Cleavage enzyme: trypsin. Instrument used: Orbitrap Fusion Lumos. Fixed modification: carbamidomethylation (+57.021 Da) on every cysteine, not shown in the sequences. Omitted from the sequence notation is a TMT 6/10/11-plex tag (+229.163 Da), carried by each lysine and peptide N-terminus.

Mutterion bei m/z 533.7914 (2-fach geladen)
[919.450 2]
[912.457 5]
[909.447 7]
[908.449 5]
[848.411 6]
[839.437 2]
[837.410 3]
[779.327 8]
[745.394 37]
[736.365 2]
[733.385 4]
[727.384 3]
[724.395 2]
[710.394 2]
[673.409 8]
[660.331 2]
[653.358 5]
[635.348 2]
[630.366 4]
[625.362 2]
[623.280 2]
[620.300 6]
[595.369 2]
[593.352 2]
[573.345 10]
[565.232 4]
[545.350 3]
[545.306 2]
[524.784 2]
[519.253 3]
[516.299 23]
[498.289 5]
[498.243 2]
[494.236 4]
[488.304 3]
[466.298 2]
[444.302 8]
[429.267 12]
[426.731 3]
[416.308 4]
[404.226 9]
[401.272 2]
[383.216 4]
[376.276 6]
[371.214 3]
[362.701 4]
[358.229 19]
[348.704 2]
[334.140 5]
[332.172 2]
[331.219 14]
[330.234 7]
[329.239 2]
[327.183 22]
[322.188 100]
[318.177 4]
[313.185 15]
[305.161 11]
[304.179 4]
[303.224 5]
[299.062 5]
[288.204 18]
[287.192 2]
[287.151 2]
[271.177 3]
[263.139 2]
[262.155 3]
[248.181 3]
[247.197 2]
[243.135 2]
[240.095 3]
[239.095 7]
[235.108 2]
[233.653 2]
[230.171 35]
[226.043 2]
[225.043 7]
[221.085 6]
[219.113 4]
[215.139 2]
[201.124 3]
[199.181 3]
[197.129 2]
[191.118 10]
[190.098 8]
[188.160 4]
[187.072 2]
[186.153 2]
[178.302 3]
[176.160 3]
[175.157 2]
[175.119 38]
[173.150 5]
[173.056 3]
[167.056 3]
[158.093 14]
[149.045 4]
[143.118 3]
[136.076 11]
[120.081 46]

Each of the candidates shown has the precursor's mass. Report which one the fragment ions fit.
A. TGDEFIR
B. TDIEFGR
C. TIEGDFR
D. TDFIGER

Pick C, TIEGDFR. Count the b and y ions that match: 4 for A, 3 for B, 10 for C and 3 for D.

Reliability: confident, 99%
Fragment matches: 120.081: immonium F | 158.093: y1-NH3 | 173.056: GD internal | 175.119: y1 | 187.072: EG internal | 215.139: IE-CO internal | 230.171: tag ion | 243.135: IE internal | 303.224: a1 | 304.179: y2-H2O | 305.161: y2-NH3 | 322.188: y2 | 331.219: b1 | 416.308: a2 | 444.302: b2 | 494.236: y4 | 524.784: precursor-H2O²⁺ | 545.350: a3 | 573.345: b3 | 623.280: y5 | 630.366: b4 | 727.384: b5-H2O | 736.365: y6 | 745.394: b5